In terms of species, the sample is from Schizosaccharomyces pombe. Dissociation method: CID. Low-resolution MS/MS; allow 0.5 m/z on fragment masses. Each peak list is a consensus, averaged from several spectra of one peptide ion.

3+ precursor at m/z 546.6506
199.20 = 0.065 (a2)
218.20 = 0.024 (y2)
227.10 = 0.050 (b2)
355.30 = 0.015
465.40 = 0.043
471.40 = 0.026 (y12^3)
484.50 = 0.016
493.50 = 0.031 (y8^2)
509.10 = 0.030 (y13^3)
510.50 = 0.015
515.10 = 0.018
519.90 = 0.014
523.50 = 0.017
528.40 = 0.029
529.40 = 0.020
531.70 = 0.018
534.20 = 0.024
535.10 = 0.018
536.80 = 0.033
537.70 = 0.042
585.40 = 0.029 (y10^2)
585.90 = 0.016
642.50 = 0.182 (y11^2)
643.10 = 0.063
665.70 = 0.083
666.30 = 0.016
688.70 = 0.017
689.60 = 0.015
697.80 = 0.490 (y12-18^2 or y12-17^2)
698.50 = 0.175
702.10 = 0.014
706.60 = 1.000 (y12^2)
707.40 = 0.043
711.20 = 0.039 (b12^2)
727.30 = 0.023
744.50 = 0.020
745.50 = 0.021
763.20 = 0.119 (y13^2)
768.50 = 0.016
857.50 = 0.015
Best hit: IIQNALQIFHLEAK
Conf.: very high
Modifications: none
Calculated monoisotopic mass: 1636.9301 Da
Bond coverage: 6 of 13
Protein: DNA-directed RNA polymerase II subunit rpb1 (rpb1, P36594)
Taxon: Schizosaccharomyces pombe
Residues the ladder does not order: A5-L6, Q7-E12, A13-K14